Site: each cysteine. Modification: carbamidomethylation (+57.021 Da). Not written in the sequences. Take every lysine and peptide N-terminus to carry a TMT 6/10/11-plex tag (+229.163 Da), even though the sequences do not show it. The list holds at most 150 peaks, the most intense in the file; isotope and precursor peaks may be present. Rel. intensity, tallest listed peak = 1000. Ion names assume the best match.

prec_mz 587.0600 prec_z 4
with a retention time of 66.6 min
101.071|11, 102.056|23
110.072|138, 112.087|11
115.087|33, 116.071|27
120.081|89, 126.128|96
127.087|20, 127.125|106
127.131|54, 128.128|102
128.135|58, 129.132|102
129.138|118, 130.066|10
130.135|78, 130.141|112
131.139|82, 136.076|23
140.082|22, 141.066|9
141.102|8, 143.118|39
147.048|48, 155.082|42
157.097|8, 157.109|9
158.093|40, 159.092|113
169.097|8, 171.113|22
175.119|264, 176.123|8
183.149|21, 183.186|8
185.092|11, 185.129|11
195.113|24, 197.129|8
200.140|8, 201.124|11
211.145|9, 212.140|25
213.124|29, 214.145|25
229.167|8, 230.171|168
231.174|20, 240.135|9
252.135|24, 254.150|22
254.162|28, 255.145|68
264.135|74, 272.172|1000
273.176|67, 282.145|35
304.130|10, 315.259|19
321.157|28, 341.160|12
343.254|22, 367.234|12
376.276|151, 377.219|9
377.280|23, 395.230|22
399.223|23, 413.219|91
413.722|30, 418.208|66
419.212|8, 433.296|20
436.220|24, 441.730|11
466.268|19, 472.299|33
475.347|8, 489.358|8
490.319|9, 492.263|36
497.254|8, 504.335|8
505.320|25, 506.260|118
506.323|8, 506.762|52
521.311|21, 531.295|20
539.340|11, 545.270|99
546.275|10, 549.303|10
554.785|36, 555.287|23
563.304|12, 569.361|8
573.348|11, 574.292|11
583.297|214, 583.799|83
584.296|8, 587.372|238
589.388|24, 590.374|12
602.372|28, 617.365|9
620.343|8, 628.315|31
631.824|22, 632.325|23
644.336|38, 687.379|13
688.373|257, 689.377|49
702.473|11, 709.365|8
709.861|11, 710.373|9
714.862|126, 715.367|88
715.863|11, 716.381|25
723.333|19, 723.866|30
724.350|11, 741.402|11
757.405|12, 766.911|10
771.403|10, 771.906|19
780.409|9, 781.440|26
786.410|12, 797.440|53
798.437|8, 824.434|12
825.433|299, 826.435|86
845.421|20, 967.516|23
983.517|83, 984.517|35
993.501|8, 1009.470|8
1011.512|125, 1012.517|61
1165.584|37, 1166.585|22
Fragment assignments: 175.119 -> y(1); 272.172 -> y(2); 545.270 -> y(5); 644.336 -> y(6); 786.410 -> y(8); 343.254 -> b(1); 472.299 -> b(2); 573.348 -> b(3); 688.373 -> b(4); 825.433 -> b(5); 413.219 -> b(5) 2+; 1011.512 -> b(6); 506.260 -> b(6) 2+; 554.785 -> b(7) 2+; 1165.584 -> b(8); 583.297 -> b(8) 2+; 631.824 -> b(9) 2+; 723.866 -> b(11) 2+; 780.409 -> b(12) 2+; 157.109 -> y(1)-H2O; 158.093 -> y(1)-NH3; 254.162 -> y(2)-H2O; 255.145 -> y(2)-NH3; 264.135 -> y(5)-H2O 2+; 993.501 -> b(6)-H2O; 497.254 -> b(6)-H2O 2+; 574.292 -> b(8)-H2O 2+; 714.862 -> b(11)-H2O 2+; 771.403 -> b(12)-H2O 2+; 315.259 -> a(1); 797.440 -> a(5); 983.517 -> a(6); 127.087 -> PG-CO internal; 143.118 -> AV-CO internal; 155.082 -> PG internal; 157.097 -> VG internal; 171.113 -> AV internal; 185.092 -> PS internal; 185.129 -> LA internal; 195.113 -> PP internal; 201.124 -> SL internal; 252.135 -> PGP internal; 282.145 -> PPS internal; 341.160 -> WPG internal; 395.230 -> PPSL internal; 436.220 -> PGPPS internal; 466.268 -> PPSLA internal; 549.303 -> PGPPSL internal; 102.056 -> imm(E); 110.072 -> imm(H); 112.087 -> imm(R-NH3); 159.092 -> imm(W); 230.171 -> cleaved tag; 126.128 -> reporter ion; 127.125 -> reporter ion; 127.131 -> reporter ion; 128.128 -> reporter ion; 128.135 -> reporter ion; 129.132 -> reporter ion; 129.138 -> reporter ion; 130.135 -> reporter ion; 130.141 -> reporter ion; 131.139 -> reporter ion; 176.123 -> y(1) isotope; 231.174 -> cleaved tag isotope; 273.176 -> y(2) isotope; 413.722 -> b(5) 2+ isotope; 506.762 -> b(6) 2+ isotope; 546.275 -> y(5) isotope; 555.287 -> b(7) 2+ isotope; 583.799 -> b(8) 2+ isotope; 584.296 -> b(8) 2+ 2nd isotope; 632.325 -> b(9) 2+ isotope; 689.377 -> b(4) isotope; 715.367 -> b(11)-H2O 2+ isotope; 715.863 -> b(11)-H2O 2+ 2nd isotope; 771.906 -> b(12)-H2O 2+ isotope; 798.437 -> a(5) isotope; 826.435 -> b(5) isotope; 984.517 -> a(6) isotope; 1012.517 -> b(6) isotope; 1166.585 -> b(8) isotope
Putative peptide: IETDHWPGPPSLAAVGTDPR (0.99)
Mods: only the fixed ones
Molecular formula: C102[13C]4H162N27[15N]O32
Mass error: +4.0 ppm
Explained intensity: 78%
Backbone bonds with an ion: 15 of 19
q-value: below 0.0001
Protein's organism: Mus musculus
Residues whose order the peaks leave open: P10-S11, G16-D18

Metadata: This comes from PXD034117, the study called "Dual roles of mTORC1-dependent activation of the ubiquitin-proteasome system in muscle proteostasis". Sample origin: Mus musculus. The sample: material: skeletal muscle. Proteins were digested with trypsin. The spectra were recorded on Q Exactive HF.